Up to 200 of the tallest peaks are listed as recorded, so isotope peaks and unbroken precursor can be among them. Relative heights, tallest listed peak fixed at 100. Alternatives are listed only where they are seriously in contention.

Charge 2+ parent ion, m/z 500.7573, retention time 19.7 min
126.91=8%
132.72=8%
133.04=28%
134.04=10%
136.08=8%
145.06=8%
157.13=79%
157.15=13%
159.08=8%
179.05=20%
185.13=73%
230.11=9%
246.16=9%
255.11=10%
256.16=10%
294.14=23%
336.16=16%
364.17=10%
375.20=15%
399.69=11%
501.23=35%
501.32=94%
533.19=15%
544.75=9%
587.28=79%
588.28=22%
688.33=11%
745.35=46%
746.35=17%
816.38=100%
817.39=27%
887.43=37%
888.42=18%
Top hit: LAAGTPDEAR
Reliability: 99%
Modified residues: none
Molecular formula: C41H69N13O16
Calculated mass: 999.4985 Da
Mass error: +1.5 ppm
Intensity explained: 66%
Backbone bonds with an ion: 7 of 9
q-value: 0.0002
Protein: Probable carboxypeptidase AO090003000058 (AO090003000058, Q2UMC1)
Residues: 314-323
Species: Aspergillus oryzae
Measured neutral mass: 999.500 Da
Assigned peaks:
- 157.13: a2
- 159.08: int. GT
- 185.13: b2
- 230.11: int. AGT
- 246.16: y2
- 256.16: b3
- 294.14: y5^2+
- 364.17: y7-H2O^2+
- 375.20: y3
- 399.69: y8-H2O^2+
- 587.28: y5
- 588.28: y5 isotope
- 688.33: y6
- 745.35: y7
- 746.35: y7 isotope
- 816.38: y8
- 817.39: y8 isotope
- 887.43: y9

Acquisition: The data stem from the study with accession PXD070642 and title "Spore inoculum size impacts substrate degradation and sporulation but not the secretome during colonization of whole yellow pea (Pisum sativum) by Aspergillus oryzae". Species in the dataset: Lathyrus oleraceus and Aspergillus oryzae RIB40. Experimental condition: material: aqueous extract of colonized pea; time: 7 days; medium: whole yellow pea (solid-state fermentation). Digestion was done with trypsin. MS instrument: Orbitrap Exploris 480.